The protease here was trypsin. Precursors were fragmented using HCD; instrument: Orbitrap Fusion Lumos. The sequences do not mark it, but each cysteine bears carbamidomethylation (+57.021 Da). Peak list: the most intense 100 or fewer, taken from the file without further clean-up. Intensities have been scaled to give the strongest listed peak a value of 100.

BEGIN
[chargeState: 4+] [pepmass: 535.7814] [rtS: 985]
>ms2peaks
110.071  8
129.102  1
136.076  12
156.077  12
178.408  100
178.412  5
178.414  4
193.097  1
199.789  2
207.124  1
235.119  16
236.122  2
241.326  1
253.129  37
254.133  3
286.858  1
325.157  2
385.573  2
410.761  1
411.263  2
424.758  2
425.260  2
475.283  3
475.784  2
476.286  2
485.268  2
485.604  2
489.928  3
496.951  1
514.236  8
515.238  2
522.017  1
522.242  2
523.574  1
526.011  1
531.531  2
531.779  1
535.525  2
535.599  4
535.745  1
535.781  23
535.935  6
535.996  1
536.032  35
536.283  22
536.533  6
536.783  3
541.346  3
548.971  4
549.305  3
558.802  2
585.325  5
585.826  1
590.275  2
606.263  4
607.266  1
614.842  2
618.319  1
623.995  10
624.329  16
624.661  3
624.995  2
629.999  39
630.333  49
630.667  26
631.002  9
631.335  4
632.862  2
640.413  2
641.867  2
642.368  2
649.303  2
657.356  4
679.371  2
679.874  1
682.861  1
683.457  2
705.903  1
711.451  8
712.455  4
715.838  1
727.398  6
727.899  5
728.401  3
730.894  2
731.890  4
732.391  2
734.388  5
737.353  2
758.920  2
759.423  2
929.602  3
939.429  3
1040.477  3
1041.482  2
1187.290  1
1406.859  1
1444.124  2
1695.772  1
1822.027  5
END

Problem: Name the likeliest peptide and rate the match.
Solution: RSLALVAHTGYLPHQQDPH - 0.99

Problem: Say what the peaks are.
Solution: imm. H at 110.071 | imm. Y at 136.076 | y1 at 156.077 | y2-H2O at 235.119 | y2-H2O isotope at 236.122 | y2 at 253.129 | y2 isotope at 254.133 | b8^2 at 424.758 | b8^2 isotope at 425.260 | b9^2 at 475.283 | b9^2 isotope at 475.784 | b9^2 2nd isotope at 476.286 | precursor^4 at 535.781 | precursor^4 isotope at 536.032 | precursor^4 2nd isotope at 536.283 | precursor^4 3rd isotope at 536.533 | b5 at 541.346 | b15^3 at 548.971 | b15^3 isotope at 549.305 | b11^2 at 585.325 | b11^2 isotope at 585.826 | y5-H2O at 606.263 | y5-H2O isotope at 607.266 | b17^3 at 629.999 | b17^3 isotope at 630.333 | b17^3 2nd isotope at 630.667 | b17^3 3rd isotope at 631.002 | b12-H2O^2 at 632.862 | b6 at 640.413 | b12^2 at 641.867 | b12^2 isotope at 642.368 | a7 at 683.457 | b7 at 711.451 | b7 isotope at 712.455 | b14^2 at 758.920 | b14^2 isotope at 759.423

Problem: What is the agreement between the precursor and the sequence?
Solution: The error is -0.4 ppm, given a calculated m/z of 535.7816.

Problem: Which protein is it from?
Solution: DmX-like protein 1 (DMXL1, Q9Y485), residues 323 to 341.

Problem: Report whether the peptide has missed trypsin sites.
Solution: Cleavage was missed after R1, for a total of 1.

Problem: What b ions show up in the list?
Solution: b5, b6, b7, b8, b9, b11, b12, b14, b15 and b17.